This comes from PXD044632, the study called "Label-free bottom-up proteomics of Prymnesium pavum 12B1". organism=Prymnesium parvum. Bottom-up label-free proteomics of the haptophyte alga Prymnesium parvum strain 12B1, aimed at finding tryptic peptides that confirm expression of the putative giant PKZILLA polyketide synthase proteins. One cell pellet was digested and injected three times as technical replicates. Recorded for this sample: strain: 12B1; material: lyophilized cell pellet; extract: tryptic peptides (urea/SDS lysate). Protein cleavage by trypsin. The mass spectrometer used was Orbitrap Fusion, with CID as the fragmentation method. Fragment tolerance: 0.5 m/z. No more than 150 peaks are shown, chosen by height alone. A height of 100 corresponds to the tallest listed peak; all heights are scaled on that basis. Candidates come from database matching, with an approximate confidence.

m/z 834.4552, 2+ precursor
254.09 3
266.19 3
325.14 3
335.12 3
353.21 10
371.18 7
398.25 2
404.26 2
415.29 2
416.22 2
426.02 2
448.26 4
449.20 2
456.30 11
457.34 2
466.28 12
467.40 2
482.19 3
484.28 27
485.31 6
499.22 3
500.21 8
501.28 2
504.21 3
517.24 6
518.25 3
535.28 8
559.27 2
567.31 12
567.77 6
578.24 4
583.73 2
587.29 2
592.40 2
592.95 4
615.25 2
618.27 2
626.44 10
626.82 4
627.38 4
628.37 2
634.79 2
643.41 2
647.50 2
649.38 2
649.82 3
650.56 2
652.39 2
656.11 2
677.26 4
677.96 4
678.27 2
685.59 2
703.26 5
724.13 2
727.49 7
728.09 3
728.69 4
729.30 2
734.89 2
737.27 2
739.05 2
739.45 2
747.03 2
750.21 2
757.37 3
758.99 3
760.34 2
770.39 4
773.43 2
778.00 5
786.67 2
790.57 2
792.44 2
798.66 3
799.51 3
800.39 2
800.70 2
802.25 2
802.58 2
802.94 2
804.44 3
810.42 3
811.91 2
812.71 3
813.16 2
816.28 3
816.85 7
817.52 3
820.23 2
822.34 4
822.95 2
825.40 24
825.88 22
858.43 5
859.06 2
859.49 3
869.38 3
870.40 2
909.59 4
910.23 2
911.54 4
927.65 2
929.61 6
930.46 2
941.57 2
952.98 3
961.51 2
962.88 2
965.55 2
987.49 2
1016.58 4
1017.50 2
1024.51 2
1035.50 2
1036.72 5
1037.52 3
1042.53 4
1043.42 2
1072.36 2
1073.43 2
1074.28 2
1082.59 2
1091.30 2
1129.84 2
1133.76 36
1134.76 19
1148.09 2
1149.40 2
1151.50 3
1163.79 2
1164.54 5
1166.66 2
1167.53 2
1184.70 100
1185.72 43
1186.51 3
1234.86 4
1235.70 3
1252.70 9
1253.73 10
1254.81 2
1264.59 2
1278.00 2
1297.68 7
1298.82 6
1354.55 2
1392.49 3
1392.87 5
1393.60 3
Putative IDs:
1) SPSVIPASATMPAAVLR - probable, 90%
PTMs: none
Elemental formula: C73H126N20O22S
Precursor error: -7.1 ppm
Explained intensity: 44%
Bonds covered: 7 of 16
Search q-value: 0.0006
Protein match: CCR4-NOT transcription complex subunit 1 (AB1Y20_001101, A0AB34KCL7)
Residues: 1048-1064
Organism: Prymnesium parvum
Observed mass: 1666.896 Da
Residues whose order the peaks leave open: S1-V4, P6-A7, P12-R17
Fragment annotation:
mz,ion
626.44,y6
757.37,y7
858.43,y8
929.61,y9
1016.58,y10
1184.70,y12
1297.68,y13
371.18,b4
484.28,b5
652.39,b7
810.42,b9
1042.53,b11
535.28,y11-H2O++
1166.66,y12-H2O
254.09,b3-H2O
353.21,b4-H2O
466.28,b5-H2O
456.30,a5
1253.73,a14
825.40,precursor-H2O++
467.40,b5-H2O iso1
485.31,b5 iso1
930.46,y9 iso1
1017.50,y10 iso1
1043.42,b11 iso1
1185.72,y12 iso1
1298.82,y13 iso1